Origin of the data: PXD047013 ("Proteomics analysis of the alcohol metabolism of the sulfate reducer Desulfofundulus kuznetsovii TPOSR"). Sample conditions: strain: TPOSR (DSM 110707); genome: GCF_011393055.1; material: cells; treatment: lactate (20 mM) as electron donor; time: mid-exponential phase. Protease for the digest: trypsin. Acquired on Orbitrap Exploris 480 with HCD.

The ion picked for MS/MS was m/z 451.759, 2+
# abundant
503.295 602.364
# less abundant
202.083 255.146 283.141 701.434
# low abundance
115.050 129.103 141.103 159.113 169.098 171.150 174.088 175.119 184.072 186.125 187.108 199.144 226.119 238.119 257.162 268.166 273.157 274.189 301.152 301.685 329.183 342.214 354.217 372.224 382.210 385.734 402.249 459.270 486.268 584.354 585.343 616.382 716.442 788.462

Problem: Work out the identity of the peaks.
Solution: y1 at 175.119 | y2 at 274.189 | y3 at 402.249 | y4 at 503.295 | y5 at 602.364 | y5++ at 301.685 | y6 at 701.434 | y7 at 788.462 | b2 at 115.050 | b3 at 202.083 | b4 at 301.152 | y2-NH3 at 257.162 | y4-NH3 at 486.268 | y5-H2O at 584.354 | y5-NH3 at 585.343 | y6-H2O++ at 342.214 | y7-H2O++ at 385.734 | b3-H2O at 184.072 | b4-H2O at 283.141 | b5-H2O at 382.210 | a3 at 174.088 | a4 at 273.157 | internal SV-CO at 159.113 | internal SV-H2O at 169.098 | internal VV-CO at 171.150 | internal SV at 187.108 | internal VV at 199.144 | internal VTQ at 329.183

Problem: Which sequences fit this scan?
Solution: GGSVVTQVR 0.99

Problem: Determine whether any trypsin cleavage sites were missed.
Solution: No site was missed.

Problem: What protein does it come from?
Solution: Indolepyruvate oxidoreductase subunit beta (GFC01_12635, A0A6N7ISJ4, Desulfofundulus thermobenzoicus), residues 50 to 58; it is shared, with other genes numbering 1.